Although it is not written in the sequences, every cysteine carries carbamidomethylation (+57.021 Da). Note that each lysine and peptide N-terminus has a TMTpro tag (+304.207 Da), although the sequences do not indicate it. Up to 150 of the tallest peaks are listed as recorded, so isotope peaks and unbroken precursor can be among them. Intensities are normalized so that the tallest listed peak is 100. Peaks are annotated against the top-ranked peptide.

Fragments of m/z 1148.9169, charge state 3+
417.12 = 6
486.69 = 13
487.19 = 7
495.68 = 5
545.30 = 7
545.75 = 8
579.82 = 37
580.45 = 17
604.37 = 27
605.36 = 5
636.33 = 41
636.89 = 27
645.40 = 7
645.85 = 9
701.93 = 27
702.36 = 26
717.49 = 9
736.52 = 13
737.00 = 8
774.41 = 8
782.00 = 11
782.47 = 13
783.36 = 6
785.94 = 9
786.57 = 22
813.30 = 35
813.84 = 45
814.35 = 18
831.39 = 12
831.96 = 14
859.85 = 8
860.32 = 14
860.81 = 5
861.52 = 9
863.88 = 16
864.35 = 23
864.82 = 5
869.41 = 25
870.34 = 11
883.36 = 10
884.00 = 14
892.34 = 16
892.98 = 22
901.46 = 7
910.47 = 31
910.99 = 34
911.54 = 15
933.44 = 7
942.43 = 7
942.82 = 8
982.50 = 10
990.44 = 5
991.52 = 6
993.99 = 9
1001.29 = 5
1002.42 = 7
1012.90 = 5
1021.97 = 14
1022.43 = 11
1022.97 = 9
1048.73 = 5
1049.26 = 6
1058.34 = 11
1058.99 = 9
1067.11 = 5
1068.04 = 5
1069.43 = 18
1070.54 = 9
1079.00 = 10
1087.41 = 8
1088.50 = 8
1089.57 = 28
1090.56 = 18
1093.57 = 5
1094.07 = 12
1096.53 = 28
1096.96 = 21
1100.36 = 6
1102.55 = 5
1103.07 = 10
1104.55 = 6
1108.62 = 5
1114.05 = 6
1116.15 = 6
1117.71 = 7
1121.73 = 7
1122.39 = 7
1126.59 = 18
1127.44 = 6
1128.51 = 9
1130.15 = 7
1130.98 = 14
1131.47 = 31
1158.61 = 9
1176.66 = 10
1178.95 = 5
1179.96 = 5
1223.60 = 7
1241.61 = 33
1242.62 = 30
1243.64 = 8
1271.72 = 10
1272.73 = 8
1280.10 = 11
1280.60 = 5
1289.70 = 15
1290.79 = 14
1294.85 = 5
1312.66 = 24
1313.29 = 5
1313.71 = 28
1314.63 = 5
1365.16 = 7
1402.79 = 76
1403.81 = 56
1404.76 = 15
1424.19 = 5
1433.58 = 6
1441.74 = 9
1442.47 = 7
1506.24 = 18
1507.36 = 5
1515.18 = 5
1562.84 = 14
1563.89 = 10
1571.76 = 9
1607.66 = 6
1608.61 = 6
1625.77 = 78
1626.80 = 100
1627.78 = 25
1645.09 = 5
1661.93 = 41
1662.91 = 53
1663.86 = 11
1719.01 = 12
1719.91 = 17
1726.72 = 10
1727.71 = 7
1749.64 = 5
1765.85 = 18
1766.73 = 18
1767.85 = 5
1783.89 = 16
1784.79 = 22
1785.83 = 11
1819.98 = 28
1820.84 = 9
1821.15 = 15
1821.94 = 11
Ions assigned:
1626.80,b29-H2O++
1625.77,y15+
1402.79,b11+
1403.81,b11+ isotope
1662.91,b13+ isotope
813.84,y15++
1661.93,b13+
910.99,b15++
1241.61,y11+
1242.62,y11+ isotope
1089.57,b8+
1819.98,b15+
604.37,b3+
869.41,y7+
1312.66,y12+
1784.79,y17+ isotope
1126.59,y10+
1766.73,y17-H2O+ isotope
1765.85,y17-H2O+
1090.56,b8+ isotope
1069.43,y9+ or y20-H2O++
580.45,y4+
863.88,y16++
1783.89,y17+
892.34,y17++
1289.70,b10+
1290.79,b10+ isotope
1562.84,b12+
1021.97,y19++
782.47,y6+
1719.01,b14+
870.34,y7+ isotope
982.50,y8+
1726.72,y16+
1103.07,b19++
1176.66,b9+
1563.89,b12+ isotope
1271.72,b10-H2O+
1079.00,y20++
717.49,b4+
1820.84,b15+ isotope
1158.61,b9-H2O+
1441.74,y13+
1571.76,b28++
774.41,b5+
1272.73,b10-H2O+ isotope
1727.71,y16+ isotope
901.46,b15-H2O++
783.36,y6+ isotope
1127.44,y10+ isotope
1108.62,y10-H2O+
990.44,b7+
1424.19,b26-H2O++
1093.57,b19-H2O++
605.36,b3+ isotope
1067.11,b18++
Candidate peptides:
#1 EAVLGSEVSLICVGTPSEAN[Deamidated]GSLSTTYLER - 98%
Molecular formula: C141[13C]7H243N35[15N]2O54S
Calculated mass: 3443.7302 Da
Matched intensity: 51%
Bonds covered: 21 of 29
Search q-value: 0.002
Protein match: GDP-mannose 6-dehydrogenase (KY5_0166c, A0A291Q116)
Protein's organism: Streptomyces formicae
Order not shown by the fragments: E1-V3, S6-E7, P16-S17, G21-S22, Y27-L28, E29-R30

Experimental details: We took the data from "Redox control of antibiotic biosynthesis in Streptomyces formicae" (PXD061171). The analysed material came from Streptomyces formicae. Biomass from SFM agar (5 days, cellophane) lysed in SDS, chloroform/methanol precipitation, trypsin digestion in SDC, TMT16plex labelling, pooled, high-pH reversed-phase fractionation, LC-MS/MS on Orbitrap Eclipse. Proteolytic enzyme: trypsin. Acquisition details: instrument Orbitrap Eclipse, fragmentation CID. Low-resolution MS/MS; allow 0.5 m/z on fragment masses.